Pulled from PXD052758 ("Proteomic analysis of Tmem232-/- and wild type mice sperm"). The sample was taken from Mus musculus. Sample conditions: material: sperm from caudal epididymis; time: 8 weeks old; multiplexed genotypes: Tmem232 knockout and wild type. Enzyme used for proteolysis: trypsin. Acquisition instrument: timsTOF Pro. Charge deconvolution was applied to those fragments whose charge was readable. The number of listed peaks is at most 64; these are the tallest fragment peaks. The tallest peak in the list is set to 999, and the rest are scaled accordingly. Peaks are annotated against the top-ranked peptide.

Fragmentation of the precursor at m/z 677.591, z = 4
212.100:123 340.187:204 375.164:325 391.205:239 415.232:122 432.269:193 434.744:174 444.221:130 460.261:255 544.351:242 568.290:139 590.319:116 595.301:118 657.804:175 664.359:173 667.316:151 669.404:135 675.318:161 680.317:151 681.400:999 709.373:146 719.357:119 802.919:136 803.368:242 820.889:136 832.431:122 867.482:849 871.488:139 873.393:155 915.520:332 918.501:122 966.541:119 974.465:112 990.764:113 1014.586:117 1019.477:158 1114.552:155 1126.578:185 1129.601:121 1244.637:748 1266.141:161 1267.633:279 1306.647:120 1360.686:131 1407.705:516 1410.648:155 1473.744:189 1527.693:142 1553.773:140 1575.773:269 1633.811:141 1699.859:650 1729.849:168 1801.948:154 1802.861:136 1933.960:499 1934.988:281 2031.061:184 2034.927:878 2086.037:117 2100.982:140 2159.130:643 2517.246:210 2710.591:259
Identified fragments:
| m/z | ion |
|---|---|
| 544.351 | y5 |
| 681.400 | y6 +H |
| 867.482 | y7 +W |
| 966.541 | y8 +V |
| 1126.578 | y9 +C[+57.0215] |
| 1360.686 | y11 +AY |
| 1473.744 | y12 +L |
| 1699.859 | y14 +PE |
| 1933.960 | y16 +PH |
| 2159.130 | y18 +PK |
| 340.187 | int. PEL |
| 375.164 | int. PNY |
Best hit: SSPNYPKPHPELAYC[+57.0215]VWHIQVGK (confidence 90%)
Chemical formula: C125H183N33O33S | Theoretical neutral mass: 2706.3377 Da | Share of listed intensity explained: 33% | Backbone bonds with an ion: 10 of 22 | Observed mass: 2706.335 Da | Cleavage: one end was not made by the enzyme | Order not shown by the fragments: S1-Y5, P6-K7, P8-H9, P10-E11, A13-Y14, I19-K23